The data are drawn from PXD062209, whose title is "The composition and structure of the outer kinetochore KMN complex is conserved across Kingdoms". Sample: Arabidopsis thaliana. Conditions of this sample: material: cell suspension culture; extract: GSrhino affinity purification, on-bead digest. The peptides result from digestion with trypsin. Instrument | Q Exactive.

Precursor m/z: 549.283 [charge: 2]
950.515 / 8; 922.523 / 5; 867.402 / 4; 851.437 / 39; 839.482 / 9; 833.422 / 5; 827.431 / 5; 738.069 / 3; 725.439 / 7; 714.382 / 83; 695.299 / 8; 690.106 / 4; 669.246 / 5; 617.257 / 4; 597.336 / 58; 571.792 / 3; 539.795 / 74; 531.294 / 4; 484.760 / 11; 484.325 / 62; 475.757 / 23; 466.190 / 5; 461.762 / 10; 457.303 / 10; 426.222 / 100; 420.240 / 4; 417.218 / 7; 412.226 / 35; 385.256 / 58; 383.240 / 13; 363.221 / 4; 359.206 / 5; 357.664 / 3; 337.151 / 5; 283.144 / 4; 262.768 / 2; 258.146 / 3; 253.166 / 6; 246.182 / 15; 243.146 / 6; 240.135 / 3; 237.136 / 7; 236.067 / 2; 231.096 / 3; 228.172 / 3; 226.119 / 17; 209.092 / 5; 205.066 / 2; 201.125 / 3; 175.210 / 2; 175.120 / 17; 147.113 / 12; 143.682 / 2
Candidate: EENKPDPLR
Chance of being right: 99%
Chemical formula: C46H76N14O17
Intensity explained: 26%
Backbone bonds with an ion: 6 of 8
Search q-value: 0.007
Order not fixed by the main ion series: P5-D6, P7-L8
Assigned peaks:
385.256	y3
597.336	y5
475.757	y8-H2O++
175.120	y1
484.760	y8++
839.482	y7
950.515	y8-H2O
695.299	b6-H2O
725.439	y6
420.240	y7++
363.221	y6++
231.096	a2